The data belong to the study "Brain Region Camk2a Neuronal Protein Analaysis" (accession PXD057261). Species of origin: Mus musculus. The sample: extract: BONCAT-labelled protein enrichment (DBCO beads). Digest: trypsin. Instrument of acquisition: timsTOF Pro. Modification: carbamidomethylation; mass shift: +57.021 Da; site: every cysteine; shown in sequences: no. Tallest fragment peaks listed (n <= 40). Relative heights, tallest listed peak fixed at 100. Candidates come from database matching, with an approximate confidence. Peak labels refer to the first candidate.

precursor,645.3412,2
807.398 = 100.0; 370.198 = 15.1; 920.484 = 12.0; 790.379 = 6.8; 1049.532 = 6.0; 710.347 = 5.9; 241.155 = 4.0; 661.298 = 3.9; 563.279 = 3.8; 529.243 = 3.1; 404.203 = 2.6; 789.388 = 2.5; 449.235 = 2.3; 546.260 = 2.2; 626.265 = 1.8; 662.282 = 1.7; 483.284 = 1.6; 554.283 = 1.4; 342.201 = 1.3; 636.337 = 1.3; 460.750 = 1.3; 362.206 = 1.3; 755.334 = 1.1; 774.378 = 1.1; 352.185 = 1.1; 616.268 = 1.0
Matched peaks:
b_2	241.155
a_3	342.201
b_3-H2O	352.185
y_3	362.206
b_3	370.198
y_7++	404.203
y_4	449.235
y_8++	460.750
b_4	483.284
y_5-NH3	546.260
y_5	563.279
p-H2O++	636.337
PFNSTN internal	661.298
y_6	710.347
y_7-H2O	789.388
y_7-NH3	790.379
y_7	807.398
y_8	920.484
y_9	1049.532
Sequence: [+27.9949]-IVEIPFNSTNK
Match confidence: highly likely, 90%
PTMs: formylation on the N-terminus
Calculated monoisotopic mass: 1288.6663 Da
Precursor error: +1.2 ppm
Explained intensity: 94%
Backbone bonds with an ion: 7 of 10
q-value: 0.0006
Species: Mus musculus